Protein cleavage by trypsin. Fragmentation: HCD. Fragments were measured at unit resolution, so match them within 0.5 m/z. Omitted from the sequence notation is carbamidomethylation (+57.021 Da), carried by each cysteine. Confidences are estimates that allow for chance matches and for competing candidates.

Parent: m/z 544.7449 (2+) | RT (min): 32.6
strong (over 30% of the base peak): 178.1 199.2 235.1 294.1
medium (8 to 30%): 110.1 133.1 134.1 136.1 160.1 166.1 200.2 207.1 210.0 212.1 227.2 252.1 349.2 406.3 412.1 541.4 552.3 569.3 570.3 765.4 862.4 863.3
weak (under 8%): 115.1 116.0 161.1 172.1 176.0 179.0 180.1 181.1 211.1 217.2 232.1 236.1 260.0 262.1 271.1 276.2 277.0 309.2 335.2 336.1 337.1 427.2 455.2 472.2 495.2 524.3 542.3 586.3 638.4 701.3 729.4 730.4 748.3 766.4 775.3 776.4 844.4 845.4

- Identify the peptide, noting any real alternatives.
  LIPHNGYCD
Conf.: 0.95

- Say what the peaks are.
  110.1 [immonium H], 134.1 [y1], 136.1 [immonium Y], 199.2 [a2], 227.2 [b2], 276.2 [y2-H2O], 294.1 [y2], 748.3 [y6-NH3], 765.4 [y6], 766.4 [y6 13C], 844.4 [y7-H2O], 845.4 [y7-NH3], 862.4 [y7], 863.3 [y7 13C]